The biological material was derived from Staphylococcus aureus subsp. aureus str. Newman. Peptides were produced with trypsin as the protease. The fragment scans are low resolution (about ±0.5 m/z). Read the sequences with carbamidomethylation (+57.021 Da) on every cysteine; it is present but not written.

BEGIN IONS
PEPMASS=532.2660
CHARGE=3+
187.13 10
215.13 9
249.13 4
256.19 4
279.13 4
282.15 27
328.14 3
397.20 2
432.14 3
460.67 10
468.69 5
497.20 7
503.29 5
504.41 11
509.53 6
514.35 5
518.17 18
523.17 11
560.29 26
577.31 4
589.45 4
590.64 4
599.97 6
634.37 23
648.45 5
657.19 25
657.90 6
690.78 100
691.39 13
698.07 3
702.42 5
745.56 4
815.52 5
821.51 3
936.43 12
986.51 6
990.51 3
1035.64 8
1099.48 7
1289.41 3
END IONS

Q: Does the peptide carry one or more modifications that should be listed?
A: Yes, a heavy SILAC label on K7 and a heavy SILAC label on R13.

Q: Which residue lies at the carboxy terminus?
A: Arginine, symbol R.

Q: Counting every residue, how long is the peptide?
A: 13 residues.

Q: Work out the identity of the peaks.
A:
187.13 a2
215.13 b2
282.15 y2
328.14 b3
397.20 y3
468.69 b8 2+
518.17 b9 2+
560.29 y4
577.31 y9 2+
599.97 b10 2+
634.37 y10 2+
648.45 b11-H2O 2+
657.19 b11 2+
690.78 y11 2+
936.43 b8
1035.64 b9

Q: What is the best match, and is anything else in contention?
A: DVLNNDK[+8.0142]EVYDPR[+10.0083]
ID confidence: 99%

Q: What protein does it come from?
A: Fructose-bisphosphate aldolase (fba, P67477), residues 246 to 258.

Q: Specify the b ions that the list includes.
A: b2, b3, b8, b9, b10 and b11.

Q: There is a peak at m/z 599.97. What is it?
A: You are looking at b10 2+ at m/z 599.97, which corresponds to the first 10 residues (DVLNNDKEVY), charge 2+.